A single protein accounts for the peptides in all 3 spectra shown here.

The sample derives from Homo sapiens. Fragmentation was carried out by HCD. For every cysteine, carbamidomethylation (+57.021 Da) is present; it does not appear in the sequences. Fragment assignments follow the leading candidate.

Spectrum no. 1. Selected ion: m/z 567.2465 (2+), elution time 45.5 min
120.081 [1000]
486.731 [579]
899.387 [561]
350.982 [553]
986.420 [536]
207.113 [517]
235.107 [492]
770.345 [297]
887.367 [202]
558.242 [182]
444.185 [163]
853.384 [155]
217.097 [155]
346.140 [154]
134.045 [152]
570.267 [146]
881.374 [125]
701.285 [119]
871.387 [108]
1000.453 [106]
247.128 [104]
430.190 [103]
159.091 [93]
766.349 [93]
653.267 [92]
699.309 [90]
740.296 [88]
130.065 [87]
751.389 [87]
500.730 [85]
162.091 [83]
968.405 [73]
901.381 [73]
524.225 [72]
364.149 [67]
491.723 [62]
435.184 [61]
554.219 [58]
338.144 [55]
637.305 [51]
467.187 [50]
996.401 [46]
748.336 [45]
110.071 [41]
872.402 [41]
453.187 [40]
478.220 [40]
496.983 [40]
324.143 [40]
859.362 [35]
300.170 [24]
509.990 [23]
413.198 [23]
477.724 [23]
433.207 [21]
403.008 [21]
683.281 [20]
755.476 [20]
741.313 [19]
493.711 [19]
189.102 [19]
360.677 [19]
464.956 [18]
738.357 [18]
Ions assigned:
| m/z | ion |
|---|---|
| 134.045 | y1 +D |
| 247.128 | y2 +L |
| 433.207 | y3 +W |
| 570.267 | y4 +H |
| 699.309 | y5 +E |
| 770.345 | y6 +A |
| 899.387 | y7 +E |
| 986.420 | y8 +S |
| 493.711 | y8(2+) |
| 235.107 | b2 +FS |
| 364.149 | b3 +E |
| 435.184 | b4 +A |
| 701.285 | b6 +EH |
| 887.367 | b7 +W |
| 444.185 | b7(2+) |
| 1000.453 | b8 +L |
| 500.730 | b8(2+) |
| 881.374 | y7-18 |
| 968.405 | y8-18 |
| 217.097 | b2-18 |
| 346.140 | b3-18 |
| 683.281 | b6-18 |
| 491.723 | b8-18(2+) |
| 207.113 | a2 |
| 558.242 | parent-18(2+) |
| 300.170 | internal WL |
| 324.143 | internal HW |
| 338.144 | internal AEH |
| 453.187 | internal EHW |
| 467.187 | internal EAEH |
| 524.225 | internal AEHW |
| 110.071 | Imm-H |
| 120.081 | Imm-F |
| 159.091 | Imm-W |
Assignment: FSEAEHWLD (confident, 99%)

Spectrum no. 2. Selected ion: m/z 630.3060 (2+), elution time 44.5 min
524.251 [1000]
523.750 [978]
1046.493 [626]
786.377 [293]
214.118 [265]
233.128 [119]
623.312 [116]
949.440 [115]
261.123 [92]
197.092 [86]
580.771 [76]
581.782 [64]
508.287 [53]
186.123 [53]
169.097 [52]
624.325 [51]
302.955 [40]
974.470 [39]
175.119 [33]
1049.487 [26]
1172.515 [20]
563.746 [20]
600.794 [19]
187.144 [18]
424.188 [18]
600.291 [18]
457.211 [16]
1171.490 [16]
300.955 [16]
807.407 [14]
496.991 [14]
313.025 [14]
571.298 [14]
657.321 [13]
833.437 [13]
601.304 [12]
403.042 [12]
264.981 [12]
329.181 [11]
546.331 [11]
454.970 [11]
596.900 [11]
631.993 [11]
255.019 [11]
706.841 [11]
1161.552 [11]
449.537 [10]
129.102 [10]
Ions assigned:
| m/z | ion |
|---|---|
| 175.119 | y1 +R |
| 508.287 | y4 +SFV |
| 623.312 | y5 +D |
| 786.377 | y6 +Y |
| 949.440 | y7 +Y |
| 1046.493 | y8 +P |
| 523.750 | y8(2+) |
| 580.771 | y9(2+) +N |
| 214.118 | b2 +VN |
| 197.092 | b2-17 |
| 457.211 | b4-17 |
| 186.123 | a2 |
| 233.128 | internal PY-28 |
| 261.123 | internal PY |
| 424.188 | internal PYY |
| 524.251 | y8(2+)+i |
Assignment: VNPYYDSFVR (confident, 99%)

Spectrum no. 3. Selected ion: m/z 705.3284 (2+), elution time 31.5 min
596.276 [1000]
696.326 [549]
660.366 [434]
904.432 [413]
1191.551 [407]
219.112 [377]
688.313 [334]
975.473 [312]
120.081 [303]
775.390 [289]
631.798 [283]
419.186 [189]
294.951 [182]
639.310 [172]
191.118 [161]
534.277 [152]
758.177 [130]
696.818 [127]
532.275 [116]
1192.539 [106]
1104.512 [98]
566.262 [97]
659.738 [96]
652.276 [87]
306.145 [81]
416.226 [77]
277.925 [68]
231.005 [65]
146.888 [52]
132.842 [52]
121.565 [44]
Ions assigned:
| m/z | ion |
|---|---|
| 419.186 | y3 +RED |
| 532.275 | y4 +I |
| 660.366 | y5 +K |
| 775.390 | y6 +D |
| 904.432 | y7 +E |
| 975.473 | y8 +A |
| 1104.512 | y9 +E |
| 1191.551 | y10 +S |
| 596.276 | y10(2+) |
| 631.798 | y11(2+) +A |
| 219.112 | b2 +FA |
| 306.145 | b3 +S |
| 191.118 | a2 |
| 696.326 | parent-18(2+) |
| 696.818 | parent-17(2+) |
| 120.081 | Imm-F |
Assignment: FASEAEDKIRED (confident, 99%)

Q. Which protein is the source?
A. Leucine--tRNA ligase, cytoplasmic (LARS1, Q9P2J5).

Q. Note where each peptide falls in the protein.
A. FSEAEHWLD (174-182), VNPYYDSFVR (210-219), FASEAEDKIRED (1040-1051).

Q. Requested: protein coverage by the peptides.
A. 3% coverage, from 31 of 1176 residues.